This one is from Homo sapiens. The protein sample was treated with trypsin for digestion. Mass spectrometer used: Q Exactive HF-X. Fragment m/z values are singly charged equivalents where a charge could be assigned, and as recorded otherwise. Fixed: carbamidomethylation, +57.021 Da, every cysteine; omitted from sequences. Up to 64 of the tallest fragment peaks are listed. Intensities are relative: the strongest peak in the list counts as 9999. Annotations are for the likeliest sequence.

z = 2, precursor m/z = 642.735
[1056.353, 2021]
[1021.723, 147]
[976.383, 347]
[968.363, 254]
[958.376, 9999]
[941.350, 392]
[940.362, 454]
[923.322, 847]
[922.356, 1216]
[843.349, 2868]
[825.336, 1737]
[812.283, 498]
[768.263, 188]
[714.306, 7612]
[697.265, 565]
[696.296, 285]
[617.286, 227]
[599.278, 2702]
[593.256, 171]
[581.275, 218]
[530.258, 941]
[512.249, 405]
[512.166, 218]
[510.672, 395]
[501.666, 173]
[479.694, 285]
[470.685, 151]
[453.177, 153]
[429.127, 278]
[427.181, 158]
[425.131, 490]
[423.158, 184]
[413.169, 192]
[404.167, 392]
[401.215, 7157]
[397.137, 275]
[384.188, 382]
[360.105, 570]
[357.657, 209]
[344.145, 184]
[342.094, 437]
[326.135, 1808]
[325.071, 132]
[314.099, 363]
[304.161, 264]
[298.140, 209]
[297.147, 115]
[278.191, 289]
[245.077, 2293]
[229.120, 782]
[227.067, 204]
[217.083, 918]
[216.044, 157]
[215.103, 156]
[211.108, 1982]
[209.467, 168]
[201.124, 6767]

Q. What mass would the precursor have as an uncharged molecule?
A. By the relation M = (m/z − 1.00728) × 2, M is 1283.455 Da.

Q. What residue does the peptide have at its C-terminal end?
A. R, that is, arginine.

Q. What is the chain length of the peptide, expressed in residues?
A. Peptide length = 10 residues.

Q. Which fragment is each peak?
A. y(2) (304.161), y(3) (401.215), y(4) (530.258), y(6) (812.283), y(8) (1056.353), b(2) (229.120), b(3) (344.145), y(3)-NH3 (384.188), y(4)-H2O (512.249), y(5)-H3PO4 (599.278), y(6)-H3PO4 (714.306), y(6)-H3PO4++ (357.657), y(7)-H3PO4 (843.349), y(7)-H2O (923.322), y(8)-H3PO4 (958.376), y(8)-H3PO4++ (479.694), b(2)-H2O (211.108), b(3)-H2O (326.135), a(2) (201.124), internal VD (215.103), internal DE-CO (217.083), internal DE-H2O (227.067), internal DE (245.077), internal DED-H2O (342.094), internal DED (360.105)

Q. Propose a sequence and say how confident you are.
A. EVDEDS(ph)EPER, almost certain

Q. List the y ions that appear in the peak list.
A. y2, y3, y4, y6 and y8.

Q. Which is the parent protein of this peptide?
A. Ubiquitin carboxyl-terminal hydrolase 39 (USP39, Q53GS9), residues 77 to 86.

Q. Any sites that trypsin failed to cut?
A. No site was missed.

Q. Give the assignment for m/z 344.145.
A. m/z 344.145 represents b(3), namely the first 3 residues (EVD), charge 1+.